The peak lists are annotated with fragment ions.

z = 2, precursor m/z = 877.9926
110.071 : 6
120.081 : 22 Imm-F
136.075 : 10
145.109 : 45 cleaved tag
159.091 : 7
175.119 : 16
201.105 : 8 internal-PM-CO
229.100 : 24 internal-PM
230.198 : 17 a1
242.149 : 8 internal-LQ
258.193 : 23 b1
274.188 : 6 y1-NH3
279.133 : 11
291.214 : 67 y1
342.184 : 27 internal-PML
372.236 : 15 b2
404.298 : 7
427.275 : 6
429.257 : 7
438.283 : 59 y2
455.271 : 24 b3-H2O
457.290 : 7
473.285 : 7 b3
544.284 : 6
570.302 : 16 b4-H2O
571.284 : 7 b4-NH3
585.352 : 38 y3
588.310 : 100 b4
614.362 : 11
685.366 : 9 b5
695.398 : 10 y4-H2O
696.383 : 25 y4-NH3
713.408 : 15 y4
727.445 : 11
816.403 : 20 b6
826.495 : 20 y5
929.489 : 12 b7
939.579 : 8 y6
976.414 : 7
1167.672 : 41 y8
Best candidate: [+144.1021]-LNTDPMLLQFFK[+144.1021], confident
PTMs: an iTRAQ 4-plex tag on the N-terminus and an iTRAQ 4-plex tag on K12
Molecular formula: C77[13C]6H131N17[15N]2O20S
Calculated monoisotopic mass: 1753.9680 Da
Mass error: +1.5 ppm
Bond coverage: 11 of 11
Neutral mass: 1753.971 Da
Residues whose order the peaks leave open: none

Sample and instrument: This sample is of Mus musculus origin. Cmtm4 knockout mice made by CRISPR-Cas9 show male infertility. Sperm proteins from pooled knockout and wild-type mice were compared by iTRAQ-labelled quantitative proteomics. Digestion enzyme: trypsin. These spectra were measured on Q Exactive.